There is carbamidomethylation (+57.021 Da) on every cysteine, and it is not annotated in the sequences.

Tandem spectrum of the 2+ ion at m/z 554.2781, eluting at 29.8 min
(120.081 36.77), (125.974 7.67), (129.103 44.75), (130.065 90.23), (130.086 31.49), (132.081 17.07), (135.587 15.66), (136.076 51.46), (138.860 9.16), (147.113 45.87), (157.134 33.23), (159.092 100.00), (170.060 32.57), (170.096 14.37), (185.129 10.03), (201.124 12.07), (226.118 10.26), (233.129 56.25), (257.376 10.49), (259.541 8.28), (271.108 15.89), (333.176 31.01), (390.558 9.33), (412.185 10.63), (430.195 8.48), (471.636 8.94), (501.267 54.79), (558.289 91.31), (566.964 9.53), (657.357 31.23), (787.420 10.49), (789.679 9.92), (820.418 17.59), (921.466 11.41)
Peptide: WTYVGPAGEK - 99%
Mods: none
Calculated mass: 1106.5397 Da
Mass error: +1.8 ppm
Backbone bonds with an ion: 7 of 9
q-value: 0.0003
Measured neutral mass: 1106.542 Da
Residues the ladder does not order: P6-A7, G8-E9
Annotation: 147.11 y1, 333.18 y3, 501.27 y5, 558.29 y6, 657.36 y7, 820.42 y8, 921.47 y9, 129.10 y1-H2O, 130.09 y1-NH3, 226.12 internal GPA, 136.08 imm(Y), 159.09 imm(W)

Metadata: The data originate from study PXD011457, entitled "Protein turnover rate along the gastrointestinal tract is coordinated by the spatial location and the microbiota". The sample comes from Mus musculus. Sample conditions: fraction: SAX fraction pH 3. Enzyme used for proteolysis: trypsin. Precursor fragmentation: HCD.